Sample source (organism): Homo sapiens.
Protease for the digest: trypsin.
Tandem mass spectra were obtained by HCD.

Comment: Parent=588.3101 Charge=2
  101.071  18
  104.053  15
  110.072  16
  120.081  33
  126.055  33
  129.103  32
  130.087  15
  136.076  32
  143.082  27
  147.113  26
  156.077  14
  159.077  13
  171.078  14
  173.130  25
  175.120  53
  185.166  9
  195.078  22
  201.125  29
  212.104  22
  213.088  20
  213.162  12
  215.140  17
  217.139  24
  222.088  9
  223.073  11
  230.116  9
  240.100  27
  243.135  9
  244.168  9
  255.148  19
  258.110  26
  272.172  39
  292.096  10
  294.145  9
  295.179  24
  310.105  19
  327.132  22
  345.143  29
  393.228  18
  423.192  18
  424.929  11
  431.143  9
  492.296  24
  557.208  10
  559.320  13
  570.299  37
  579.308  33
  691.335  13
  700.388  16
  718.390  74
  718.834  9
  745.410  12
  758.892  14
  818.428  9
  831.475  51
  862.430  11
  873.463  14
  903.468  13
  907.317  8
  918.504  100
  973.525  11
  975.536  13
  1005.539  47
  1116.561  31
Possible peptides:
1) (ac)-QSSLEPVAFR, probability 90%
Molecular formula: C52H82N14O17 | Calculated mass: 1174.5982 Da | Error: +6.3 ppm | Organism: Homo sapiens | Precursor neutral mass: 1174.606 Da | Residues whose order the peaks leave open: A8-F9
Interpreted peaks: 918.504 y8, 718.390 y6, 175.120 y1, 831.475 y7, 1005.539 y9, 579.308 precursor-H2O++, 120.081 imm F, 345.143 b3, 201.125 int. SL, 240.100 b2-H2O, 143.082 a1, 258.110 b2, 173.130 int. SL-CO, 492.296 y4, 295.179 y5++, 327.132 b3-H2O, 393.228 y3, 101.071 imm Q, 215.140 int. LE-CO, 700.388 y6-H2O, 171.078 b1, 243.135 int. LE, 230.116 a2